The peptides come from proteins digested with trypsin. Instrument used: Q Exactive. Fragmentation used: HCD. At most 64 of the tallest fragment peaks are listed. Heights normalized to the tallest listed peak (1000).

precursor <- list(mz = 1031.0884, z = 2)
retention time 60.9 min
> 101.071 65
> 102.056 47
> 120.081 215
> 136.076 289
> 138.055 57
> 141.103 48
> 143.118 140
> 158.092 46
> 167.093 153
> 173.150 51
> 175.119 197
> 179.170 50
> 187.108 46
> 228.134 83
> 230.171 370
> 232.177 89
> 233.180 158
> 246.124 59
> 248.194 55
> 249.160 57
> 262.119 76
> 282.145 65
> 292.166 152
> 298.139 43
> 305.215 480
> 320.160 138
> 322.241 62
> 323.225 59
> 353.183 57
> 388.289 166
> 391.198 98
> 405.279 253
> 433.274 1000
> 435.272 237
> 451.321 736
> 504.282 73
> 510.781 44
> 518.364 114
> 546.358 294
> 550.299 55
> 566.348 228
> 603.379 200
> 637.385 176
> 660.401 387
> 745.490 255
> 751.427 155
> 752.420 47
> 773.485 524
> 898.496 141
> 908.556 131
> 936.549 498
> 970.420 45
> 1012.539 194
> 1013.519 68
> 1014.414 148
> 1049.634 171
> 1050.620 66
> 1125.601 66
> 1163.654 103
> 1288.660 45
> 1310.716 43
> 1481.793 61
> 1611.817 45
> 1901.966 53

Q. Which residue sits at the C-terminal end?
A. That is lysine (K).

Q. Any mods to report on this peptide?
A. Yes. Mods: a TMTpro tag on the N-terminus and a TMTpro tag on K13.

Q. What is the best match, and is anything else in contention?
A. {"(+304.21)-QLGGLYINFNADK(+304.21)": "99%"}

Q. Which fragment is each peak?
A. 101.071 = imm. Q | 120.081 = imm. F | 136.076 = imm. Y | 228.134 = int. IN | 262.119 = int. NF | 305.215 = whole tag | 391.198 = int. YIN | 405.279 = a1 | 433.274 = b1 | 451.321 = y1 | 504.282 = int. LYIN | 518.364 = a2 | 546.358 = b2 | 566.348 = y2 | 603.379 = b3 | 637.385 = y3 | 660.401 = b4 | 745.490 = a5 | 751.427 = y4 | 773.485 = b5 | 898.496 = y5 | 908.556 = a6 | 936.549 = b6 | 1012.539 = y6 | 1049.634 = b7